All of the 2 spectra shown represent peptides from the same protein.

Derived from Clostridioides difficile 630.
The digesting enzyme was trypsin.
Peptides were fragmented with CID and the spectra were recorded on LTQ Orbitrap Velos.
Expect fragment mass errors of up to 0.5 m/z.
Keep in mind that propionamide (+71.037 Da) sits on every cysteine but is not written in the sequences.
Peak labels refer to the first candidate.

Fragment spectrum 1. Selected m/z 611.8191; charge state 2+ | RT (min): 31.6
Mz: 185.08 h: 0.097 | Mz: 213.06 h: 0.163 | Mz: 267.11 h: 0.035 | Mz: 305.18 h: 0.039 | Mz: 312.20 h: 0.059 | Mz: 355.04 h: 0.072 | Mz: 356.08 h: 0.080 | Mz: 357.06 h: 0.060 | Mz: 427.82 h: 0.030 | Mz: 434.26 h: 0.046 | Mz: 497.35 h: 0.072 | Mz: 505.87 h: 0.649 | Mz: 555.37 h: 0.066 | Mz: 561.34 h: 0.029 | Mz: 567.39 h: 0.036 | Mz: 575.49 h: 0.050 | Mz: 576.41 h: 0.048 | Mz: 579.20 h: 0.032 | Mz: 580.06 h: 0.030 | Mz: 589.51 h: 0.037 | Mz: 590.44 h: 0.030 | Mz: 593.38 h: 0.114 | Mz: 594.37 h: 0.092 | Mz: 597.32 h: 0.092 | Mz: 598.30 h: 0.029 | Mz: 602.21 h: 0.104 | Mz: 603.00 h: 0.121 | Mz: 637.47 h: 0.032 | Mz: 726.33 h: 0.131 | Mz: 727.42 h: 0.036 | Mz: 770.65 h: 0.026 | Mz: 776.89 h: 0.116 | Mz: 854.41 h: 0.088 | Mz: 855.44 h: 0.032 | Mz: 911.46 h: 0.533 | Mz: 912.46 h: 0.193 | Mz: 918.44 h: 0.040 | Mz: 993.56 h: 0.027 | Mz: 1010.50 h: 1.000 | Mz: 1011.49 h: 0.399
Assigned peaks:
305.18 → y3 +SAK
434.26 → y4 +E
597.32 → y5 +Y
726.33 → y6 +E
854.41 → y7 +Q
427.82 → y7²⁺
911.46 → y8 +G
1010.50 → y9 +V
505.87 → y9²⁺
555.37 → y10²⁺ +V
213.06 → b2 +IV
312.20 → b3 +V
497.35 → b5 +GQ
918.44 → b8 +EYE
579.20 → y5-H2O
993.56 → y9-NH3
185.08 → a2
603.00 → p-H2O²⁺
598.30 → y5 M+1
727.42 → y6 M+1
855.44 → y7 M+1
912.46 → y8 M+1
1011.49 → y9 M+1
Sequence: IVVGQEYESAK, near certain, 99%

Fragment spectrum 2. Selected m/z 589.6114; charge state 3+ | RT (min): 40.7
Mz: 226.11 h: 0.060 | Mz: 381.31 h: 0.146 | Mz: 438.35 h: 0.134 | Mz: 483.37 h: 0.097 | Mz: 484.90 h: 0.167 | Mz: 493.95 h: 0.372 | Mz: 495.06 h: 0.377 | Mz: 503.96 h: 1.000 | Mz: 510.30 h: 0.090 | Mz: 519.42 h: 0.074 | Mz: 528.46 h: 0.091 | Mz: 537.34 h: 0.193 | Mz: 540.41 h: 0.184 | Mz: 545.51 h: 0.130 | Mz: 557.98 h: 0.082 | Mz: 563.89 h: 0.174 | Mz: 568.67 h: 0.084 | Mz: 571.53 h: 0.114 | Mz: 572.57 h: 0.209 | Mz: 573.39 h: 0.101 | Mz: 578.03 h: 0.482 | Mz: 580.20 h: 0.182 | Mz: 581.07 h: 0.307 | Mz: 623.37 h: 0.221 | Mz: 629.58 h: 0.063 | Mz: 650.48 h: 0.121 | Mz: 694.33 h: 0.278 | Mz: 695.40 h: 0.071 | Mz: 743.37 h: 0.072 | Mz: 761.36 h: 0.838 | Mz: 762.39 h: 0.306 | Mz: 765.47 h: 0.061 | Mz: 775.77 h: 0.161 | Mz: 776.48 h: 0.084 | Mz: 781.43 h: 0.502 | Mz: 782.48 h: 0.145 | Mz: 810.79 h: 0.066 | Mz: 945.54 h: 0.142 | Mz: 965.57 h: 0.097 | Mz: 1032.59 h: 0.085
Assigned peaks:
510.30 → y4
623.37 → y5 +L
781.43 → y7 +SA
503.96 → y9²⁺ +PQ
761.36 → b7
493.95 → b9²⁺ +PQ
537.34 → b10²⁺ +S
629.58 → b12²⁺ +AL
810.79 → b15²⁺ +EYA
743.37 → b7-H2O
484.90 → b9-H2O²⁺
528.46 → b10-H2O²⁺
563.89 → b11-H2O²⁺
381.31 → y3 or b7²⁺
775.77 → y14²⁺ or b14²⁺
762.39 → b7 M+1
782.48 → y7 M+1
Sequence: TDGRDTDPQSALEYAK, near certain, 99%

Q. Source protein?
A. 2,3-bisphosphoglycerate-independent phosphoglycerate mutase (gpmI, Q181T7).

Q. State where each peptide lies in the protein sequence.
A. TDGRDTDPQSALEYAK (148-163), IVVGQEYESAK (466-476).

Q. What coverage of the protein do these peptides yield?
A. 27 of 510 residues, which is 5%.